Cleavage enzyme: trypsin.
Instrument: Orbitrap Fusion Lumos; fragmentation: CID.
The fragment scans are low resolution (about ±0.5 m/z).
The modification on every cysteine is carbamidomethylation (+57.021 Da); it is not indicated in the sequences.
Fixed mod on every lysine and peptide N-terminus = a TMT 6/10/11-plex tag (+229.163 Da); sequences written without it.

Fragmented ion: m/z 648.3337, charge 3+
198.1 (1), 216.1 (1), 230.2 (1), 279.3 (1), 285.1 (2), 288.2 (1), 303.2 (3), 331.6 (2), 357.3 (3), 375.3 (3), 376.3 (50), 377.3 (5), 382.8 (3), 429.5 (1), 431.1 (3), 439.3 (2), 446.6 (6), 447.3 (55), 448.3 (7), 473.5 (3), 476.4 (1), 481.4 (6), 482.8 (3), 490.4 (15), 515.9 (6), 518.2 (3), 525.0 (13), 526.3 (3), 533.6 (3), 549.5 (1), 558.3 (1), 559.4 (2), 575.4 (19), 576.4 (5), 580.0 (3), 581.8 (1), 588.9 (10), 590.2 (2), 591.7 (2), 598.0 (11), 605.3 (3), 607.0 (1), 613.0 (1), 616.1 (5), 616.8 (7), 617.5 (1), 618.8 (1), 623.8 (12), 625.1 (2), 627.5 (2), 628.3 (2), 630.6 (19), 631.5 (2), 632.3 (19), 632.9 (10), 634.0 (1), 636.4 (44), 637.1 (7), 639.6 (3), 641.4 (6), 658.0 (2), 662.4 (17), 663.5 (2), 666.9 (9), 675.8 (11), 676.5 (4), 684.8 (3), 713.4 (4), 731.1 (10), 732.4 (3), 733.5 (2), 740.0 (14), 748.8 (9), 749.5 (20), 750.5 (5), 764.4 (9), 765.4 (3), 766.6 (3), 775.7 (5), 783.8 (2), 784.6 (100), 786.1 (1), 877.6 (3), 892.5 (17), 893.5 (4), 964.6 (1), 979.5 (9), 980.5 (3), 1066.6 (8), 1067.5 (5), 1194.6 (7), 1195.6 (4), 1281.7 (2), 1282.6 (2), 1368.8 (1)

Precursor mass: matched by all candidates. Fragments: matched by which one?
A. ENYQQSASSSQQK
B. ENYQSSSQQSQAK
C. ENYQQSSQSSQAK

Select C (ENYQQSSQSSQAK). Matched b and y ions per candidate: 13 for A, 12 for B and 23 for C.

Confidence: near certain
Peak labels: 376.3 = y1, 447.3 = y2, 575.4 = y3, 662.4 = y4, 749.5 = y5, 375.3 = y5++, 877.6 = y6, 964.6 = y7, 482.8 = y7++, 526.3 = y8++, 636.4 = b3, 764.4 = b4, 892.5 = b5, 979.5 = b6, 490.4 = b6++, 1066.6 = b7, 1194.6 = b8, 598.0 = b8++, 641.4 = b9++, 684.8 = b10++, 748.8 = b11++, 784.6 = b12++, 481.4 = b6-H2O++, 525.0 = b7-H2O++, 588.9 = b8-H2O++, 632.3 = b9-H2O++, 675.8 = b10-H2O++, 740.0 = b11-H2O++, 377.3 = y1 isotope, 448.3 = y2 isotope, 576.4 = y3 isotope, 663.5 = y4 isotope, 750.5 = y5 isotope, 765.4 = b4 isotope, 893.5 = b5 isotope, 980.5 = b6 isotope, 1067.5 = b7 isotope, 1195.6 = b8 isotope